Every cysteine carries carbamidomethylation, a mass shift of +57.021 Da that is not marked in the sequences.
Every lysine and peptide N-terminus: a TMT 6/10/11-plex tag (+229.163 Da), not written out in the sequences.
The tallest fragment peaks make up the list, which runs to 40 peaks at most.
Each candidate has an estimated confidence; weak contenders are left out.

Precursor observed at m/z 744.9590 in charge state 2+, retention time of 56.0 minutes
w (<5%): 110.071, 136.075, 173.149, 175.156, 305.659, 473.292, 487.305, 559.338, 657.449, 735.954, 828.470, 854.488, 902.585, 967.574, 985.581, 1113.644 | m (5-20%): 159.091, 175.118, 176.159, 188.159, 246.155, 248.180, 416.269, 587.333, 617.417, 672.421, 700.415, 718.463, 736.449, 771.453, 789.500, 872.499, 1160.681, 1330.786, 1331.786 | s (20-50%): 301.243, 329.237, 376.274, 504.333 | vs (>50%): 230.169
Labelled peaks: 376.274 [y1 +K], 504.333 [y2 +Q], 617.417 [y3 +I], 718.463 [y4 +T], 789.500 [y5 +A], 902.585 [y6 +L], 1160.681 [y9 +SGN], 329.237 [b1 +V], 416.269 [b2 +S], 473.292 [b3 +G], 587.333 [b4 +N], 700.415 [b5 +L], 771.453 [b6 +A], 872.499 [b7 +T], 985.581 [b8 +I], 1113.644 [b9 +Q], 487.305 [y2-17], 854.488 [b7-18], 967.574 [b8-18], 301.243 [a1], 559.338 [a4], 672.421 [a5], 735.954 [precursor-18(2+)], 736.449 [precursor-17(2+)], 230.169 [whole tag]
Proposed peptides: {"VSGNLATIQK": "confident"}
Elemental formula: C60[13C]8H119N15[15N]2O19
Monoisotopic mass: 1487.9077 Da
Bond coverage: 9 of 9
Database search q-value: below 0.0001
From protein: Rho GTPase-activating protein 15 (Arhgap15, Q811M1)
Residues: 324-333
Observed mass: 1487.903 Da
Stretches of unproven order: none

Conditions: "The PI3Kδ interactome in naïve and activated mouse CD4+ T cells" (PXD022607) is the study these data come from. Taxonomy: Mus musculus. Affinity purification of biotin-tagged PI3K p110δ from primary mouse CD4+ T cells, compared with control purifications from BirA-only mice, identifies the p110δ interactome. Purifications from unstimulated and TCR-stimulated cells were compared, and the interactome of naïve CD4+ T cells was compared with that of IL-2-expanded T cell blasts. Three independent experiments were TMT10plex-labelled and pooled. The sample: material: CD4+ T cell blasts; extract: streptavidin affinity purification; mixed: p110δ-AviTag vs control pull-down, unstimulated vs TCR-stimulated. Proteolysis: trypsin. Instrument: Q Exactive Plus, HCD.